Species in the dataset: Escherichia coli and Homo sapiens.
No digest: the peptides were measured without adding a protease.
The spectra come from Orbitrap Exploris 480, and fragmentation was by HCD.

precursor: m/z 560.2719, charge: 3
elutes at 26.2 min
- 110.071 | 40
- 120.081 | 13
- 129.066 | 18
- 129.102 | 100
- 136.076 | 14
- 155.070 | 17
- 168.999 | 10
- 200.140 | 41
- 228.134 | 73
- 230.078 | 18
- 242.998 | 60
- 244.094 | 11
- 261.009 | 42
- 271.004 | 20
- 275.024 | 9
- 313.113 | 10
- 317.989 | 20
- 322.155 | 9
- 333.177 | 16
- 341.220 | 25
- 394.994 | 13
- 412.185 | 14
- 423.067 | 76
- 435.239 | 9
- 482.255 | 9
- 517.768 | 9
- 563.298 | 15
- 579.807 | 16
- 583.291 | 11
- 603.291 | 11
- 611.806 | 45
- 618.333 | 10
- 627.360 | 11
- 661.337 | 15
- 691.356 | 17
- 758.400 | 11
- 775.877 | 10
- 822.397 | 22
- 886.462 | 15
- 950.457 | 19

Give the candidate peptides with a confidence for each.
  GADNVGSKQMQQIRM(ox) - 99%

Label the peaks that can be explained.
b2 129.066, b3 244.094, y2 322.155, y3 435.239, y4 563.298, y10-CH4SO²⁺ 579.807, y9²⁺ 583.291, y10-NH3²⁺ 603.291, y10²⁺ 611.806, y5-CH4SO 627.360, y11²⁺ 661.337, y5 691.356, y6-CH4SO 758.400, y13²⁺ 775.877, y6 822.397, y7-CH4SO 886.462, y7 950.457

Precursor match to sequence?
A theoretical m/z of 560.2715 puts the error at +0.7 ppm.

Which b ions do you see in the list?
b2 and b3.

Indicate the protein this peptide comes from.
Putative ribosomal protein uL10-like (RPLP0P6, Q8NHW5, Homo sapiens), residues 31 to 45 (not unique: other genes encoding it, 1).

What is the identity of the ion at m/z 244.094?
m/z 244.094 is identified as b3, representing the first 3 residues (GAD), charge 1+.